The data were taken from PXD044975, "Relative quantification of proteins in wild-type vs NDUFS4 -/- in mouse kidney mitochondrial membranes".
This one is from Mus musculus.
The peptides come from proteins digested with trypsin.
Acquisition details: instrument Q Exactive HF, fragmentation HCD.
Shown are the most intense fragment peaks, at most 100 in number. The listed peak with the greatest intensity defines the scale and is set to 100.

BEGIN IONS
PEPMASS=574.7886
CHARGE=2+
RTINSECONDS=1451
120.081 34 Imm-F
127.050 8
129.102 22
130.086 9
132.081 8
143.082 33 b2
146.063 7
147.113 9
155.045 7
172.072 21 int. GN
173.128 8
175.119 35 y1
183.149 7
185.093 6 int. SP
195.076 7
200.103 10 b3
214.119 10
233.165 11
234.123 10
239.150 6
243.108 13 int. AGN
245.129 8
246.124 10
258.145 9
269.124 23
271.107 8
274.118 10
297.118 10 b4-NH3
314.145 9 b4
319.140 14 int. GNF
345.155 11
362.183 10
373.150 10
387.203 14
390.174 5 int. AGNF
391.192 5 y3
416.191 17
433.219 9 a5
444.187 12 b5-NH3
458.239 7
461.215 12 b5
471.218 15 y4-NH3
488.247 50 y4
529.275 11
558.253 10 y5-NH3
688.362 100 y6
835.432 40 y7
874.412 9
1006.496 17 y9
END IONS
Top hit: AAGNFISPSER
Confidence in the match: 99%
Modified residues: none
Calculated mass: 1147.5622 Da
Explained intensity: 62%
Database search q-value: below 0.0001
From protein: 2,4-dienoyl-CoA reductase [(3E)-enoyl-CoA-producing], mitochondrial (Decr1, Q9CQ62)
Measured neutral mass: 1147.563 Da
Peptide ends: one end was not made by the enzyme
Order not shown by the fragments: I6-S7, S9-E10